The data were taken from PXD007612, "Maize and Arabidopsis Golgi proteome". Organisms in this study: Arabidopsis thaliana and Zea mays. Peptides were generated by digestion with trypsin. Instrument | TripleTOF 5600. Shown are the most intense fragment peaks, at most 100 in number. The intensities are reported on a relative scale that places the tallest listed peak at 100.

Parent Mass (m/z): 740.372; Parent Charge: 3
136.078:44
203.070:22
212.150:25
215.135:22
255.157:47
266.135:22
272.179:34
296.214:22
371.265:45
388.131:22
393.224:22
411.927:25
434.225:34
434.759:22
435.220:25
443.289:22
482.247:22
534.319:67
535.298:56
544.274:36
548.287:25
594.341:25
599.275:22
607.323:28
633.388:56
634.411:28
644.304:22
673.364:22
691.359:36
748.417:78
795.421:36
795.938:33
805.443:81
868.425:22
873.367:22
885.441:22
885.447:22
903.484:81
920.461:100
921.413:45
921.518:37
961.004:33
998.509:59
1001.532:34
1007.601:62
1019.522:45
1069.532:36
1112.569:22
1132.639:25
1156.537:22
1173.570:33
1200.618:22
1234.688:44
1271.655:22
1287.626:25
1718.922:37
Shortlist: {"SDPNSESRLTLVDGDVYVPR": "99%"}
Mods: none
Chemical formula: C94H151N27O35
Monoisotopic mass: 2218.0866 Da
Bonds covered: 13 of 19
Precursor neutral mass: 2218.094 Da
Order taken from the database: S1-D2, P3-N4, S7-R8, L9-T10, Y17-V18, P19-R20
Ions assigned: y(2)+ at 272.179, y(4)+ at 534.319, y(5)+ at 633.388, y(6)+ at 748.417, y(7)+ at 805.443, y(8)+ at 920.461, y(9)+ at 1019.522, y(10)+ at 1132.639, y(14)++ at 795.421, y(15)+ at 1718.922, y(16)++ at 903.484, b(2)+ at 203.070, b(8)+ at 873.367, b(10)++ at 544.274, b(11)+ at 1200.618, y(2)-NH3+ at 255.157, y(9)-H2O+ at 1001.532, b(10)-H2O+ at 1069.532, immonium Y at 136.078